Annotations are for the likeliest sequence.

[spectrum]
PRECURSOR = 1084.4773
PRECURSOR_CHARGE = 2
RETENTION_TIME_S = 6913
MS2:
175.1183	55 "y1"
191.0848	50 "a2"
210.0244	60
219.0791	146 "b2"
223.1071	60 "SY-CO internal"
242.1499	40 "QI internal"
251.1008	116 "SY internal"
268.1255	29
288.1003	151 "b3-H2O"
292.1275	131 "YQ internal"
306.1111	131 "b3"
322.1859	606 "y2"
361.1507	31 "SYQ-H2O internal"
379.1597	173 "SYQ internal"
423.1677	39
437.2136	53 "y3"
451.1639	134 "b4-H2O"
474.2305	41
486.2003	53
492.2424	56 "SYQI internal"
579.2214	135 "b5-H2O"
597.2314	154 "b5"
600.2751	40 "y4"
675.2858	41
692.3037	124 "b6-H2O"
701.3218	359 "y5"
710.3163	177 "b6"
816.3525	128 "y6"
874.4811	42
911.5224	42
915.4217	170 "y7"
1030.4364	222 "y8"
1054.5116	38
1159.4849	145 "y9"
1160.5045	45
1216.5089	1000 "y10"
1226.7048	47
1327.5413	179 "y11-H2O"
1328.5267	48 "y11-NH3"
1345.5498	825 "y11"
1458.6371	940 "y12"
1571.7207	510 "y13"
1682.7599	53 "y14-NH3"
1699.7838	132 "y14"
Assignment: SMSYQIIEGEDVDTYDFR 99%
Mods: none
Molecular formula: C94H138N22O35S
Calculated mass: 2166.9416 Da
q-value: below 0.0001
Protein: Dehydrogenase (PA0943, Q9I515)
Residues: 145-162
Observed mass: 2166.940 Da
Residues whose order the peaks leave open: S1-M2

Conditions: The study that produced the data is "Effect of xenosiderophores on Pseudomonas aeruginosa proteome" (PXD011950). Material from Pseudomonas aeruginosa PAO1 was analysed. The sample: strain: PAO1; material: cell lysate; medium: iron-starvation medium. enzyme=trypsin. The instrument in this experiment was Q Exactive.